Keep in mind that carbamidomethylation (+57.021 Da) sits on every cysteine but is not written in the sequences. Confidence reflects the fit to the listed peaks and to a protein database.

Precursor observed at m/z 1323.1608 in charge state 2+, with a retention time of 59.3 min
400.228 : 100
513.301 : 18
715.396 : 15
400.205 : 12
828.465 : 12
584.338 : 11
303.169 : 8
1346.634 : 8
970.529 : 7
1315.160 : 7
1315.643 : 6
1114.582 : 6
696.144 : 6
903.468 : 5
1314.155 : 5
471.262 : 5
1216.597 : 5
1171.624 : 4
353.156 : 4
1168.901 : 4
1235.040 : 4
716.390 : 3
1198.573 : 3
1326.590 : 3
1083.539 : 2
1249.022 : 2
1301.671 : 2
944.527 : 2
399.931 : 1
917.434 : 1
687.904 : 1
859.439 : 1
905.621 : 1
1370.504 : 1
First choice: SVTDAAAQILMNMQGTANLMAIPQR (0.90)
Chemical formula: C110H189N33O36S3
Cleavages seen: 7 of 24
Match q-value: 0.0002
Stretches of unproven order: S1-L10, M11-M13, T16-N18, M20-I22, P23-R25
Assigned peaks:
400.228,y3
715.396,y6
828.465,y7
970.529,b10
1083.539,b11-H2O
1114.582,y10
1171.624,y11
1198.573,b12-NH3
1314.155,precursor-H2O++
1346.634,b13

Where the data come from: Sample source (organism): Mycobacterium phage Bxb1. Recorded for this sample: material: purified phage particles; extract: SDS lysate, S-trap tryptic digest. The proteins were cleaved with trypsin. Acquisition instrument: timsTOF Pro 2.